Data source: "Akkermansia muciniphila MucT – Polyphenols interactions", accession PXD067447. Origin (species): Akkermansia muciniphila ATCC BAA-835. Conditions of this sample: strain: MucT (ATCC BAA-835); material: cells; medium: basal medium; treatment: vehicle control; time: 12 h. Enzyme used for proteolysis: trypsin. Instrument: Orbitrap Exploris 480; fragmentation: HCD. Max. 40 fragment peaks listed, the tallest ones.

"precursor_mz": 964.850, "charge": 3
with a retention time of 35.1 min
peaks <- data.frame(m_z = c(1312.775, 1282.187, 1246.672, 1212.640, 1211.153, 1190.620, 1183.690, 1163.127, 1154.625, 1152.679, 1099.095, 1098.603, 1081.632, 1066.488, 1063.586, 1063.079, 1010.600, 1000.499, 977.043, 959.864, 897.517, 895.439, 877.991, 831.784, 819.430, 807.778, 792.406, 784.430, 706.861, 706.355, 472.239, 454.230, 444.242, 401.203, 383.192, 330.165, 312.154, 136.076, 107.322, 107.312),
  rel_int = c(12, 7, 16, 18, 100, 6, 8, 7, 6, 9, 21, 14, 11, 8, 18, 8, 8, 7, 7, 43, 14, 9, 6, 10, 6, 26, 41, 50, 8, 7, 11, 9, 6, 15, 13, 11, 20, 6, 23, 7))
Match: ESLAAPQAGDVVHQLSHAAIIPSSLQPR (90%)
Mods: none | Theoretical neutral mass: 2891.5254 Da | Matched intensity: 57% | Backbone bonds with an ion: 13 of 27 | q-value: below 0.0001 | Species: Akkermansia muciniphila | Observed mass: 2891.528 Da | Residues whose order the peaks leave open: E1-L3, P6-Q7, G9-D10, H13-H17, P22-S24, L25-R28
Explained peaks: 312.154 b3-H2O, 330.165 b3, 383.192 b4-H2O, 401.203 b4, 444.242 a5, 454.230 b5-H2O, 472.239 b5, 784.430 y7, 877.991 y16(2+), 897.517 y8, 977.043 y18(2+), 1010.600 y9, 1063.079 y20(2+), 1063.586 y20(2+) 13C, 1081.632 y10, 1098.603 y21(2+), 1152.679 y11, 1190.620 b24(2+), 1211.153 y23(2+), 1246.672 y24(2+), 1282.187 y25(2+)